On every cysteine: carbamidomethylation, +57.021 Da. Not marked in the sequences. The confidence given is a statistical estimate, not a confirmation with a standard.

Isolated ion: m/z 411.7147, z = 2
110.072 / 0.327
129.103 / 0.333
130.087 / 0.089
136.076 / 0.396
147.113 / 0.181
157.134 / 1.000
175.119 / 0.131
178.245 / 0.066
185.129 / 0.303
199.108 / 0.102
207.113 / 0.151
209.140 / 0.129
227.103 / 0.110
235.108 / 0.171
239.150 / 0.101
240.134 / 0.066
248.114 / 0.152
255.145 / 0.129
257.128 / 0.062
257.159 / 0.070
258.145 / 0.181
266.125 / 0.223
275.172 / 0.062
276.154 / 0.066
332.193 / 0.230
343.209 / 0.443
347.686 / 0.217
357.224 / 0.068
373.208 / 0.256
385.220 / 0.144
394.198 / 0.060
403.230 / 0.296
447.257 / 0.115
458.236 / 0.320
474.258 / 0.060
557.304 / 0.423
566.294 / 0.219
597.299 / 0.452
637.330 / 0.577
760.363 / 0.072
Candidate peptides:
#1 GAHVDAPR [99%]
Modified residues: none | Calculated mass: 821.4144 Da | Precursor error: +0.5 ppm | Explained intensity: 28% | Backbone bonds with an ion: 5 of 7 | Neutral mass: 821.415 Da
Fragment matches:
110.072 Imm-H
175.119 y1
248.114 b3-18
255.145 y2-17
266.125 b3
343.209 y3
347.686 y6^2
458.236 y4
557.304 y5

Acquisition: The sample originates from Moorella thermoacetica ATCC 39073. Recorded for this sample: strain: ATCC 39073. Protease for the digest: trypsin. Instrument used: Orbitrap Fusion Lumos. Fragmentation used: HCD.